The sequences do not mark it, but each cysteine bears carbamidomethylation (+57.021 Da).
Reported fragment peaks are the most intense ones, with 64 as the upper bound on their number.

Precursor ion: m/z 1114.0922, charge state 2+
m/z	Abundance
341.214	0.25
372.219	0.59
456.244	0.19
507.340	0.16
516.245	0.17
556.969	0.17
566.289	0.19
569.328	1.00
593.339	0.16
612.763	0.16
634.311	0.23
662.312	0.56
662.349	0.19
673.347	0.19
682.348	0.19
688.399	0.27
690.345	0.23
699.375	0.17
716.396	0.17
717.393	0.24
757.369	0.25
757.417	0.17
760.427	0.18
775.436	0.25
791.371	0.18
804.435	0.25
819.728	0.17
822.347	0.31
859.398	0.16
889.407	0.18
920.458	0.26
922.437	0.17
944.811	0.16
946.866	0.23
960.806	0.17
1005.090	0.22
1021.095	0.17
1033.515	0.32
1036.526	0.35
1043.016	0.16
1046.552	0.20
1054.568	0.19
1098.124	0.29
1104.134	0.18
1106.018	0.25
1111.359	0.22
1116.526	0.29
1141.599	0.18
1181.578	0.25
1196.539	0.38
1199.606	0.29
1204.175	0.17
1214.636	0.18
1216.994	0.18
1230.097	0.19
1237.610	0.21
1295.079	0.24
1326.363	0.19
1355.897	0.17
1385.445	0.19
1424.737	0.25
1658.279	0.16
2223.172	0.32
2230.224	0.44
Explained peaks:
341.21 → b3
372.22 → y3
456.24 → b4
569.33 → b5
688.40 → a6
699.38 → b6-NH3
716.40 → b6
1424.74 → y13
Match: NLLDLFSPQPSPGLNYVPQK
Match probability: 90%
Modified residues: none
Elemental formula: C103H159N25O30
Theoretical neutral mass: 2226.1685 Da
Matched intensity: 19%
Bond coverage: 6 of 19
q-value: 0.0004
Residues whose order the peaks leave open: N1-L3, P8-V17, P18-K20

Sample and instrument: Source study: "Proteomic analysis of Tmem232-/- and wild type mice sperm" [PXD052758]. The sample was sourced from Mus musculus. Recorded for this sample: material: sperm from caudal epididymis; time: 8 weeks old; multiplexed genotypes: Tmem232 knockout and wild type. Digested with trypsin. These spectra were measured on timsTOF Pro. Fragment peaks have been charge-reduced to 1+ wherever their charge could be determined.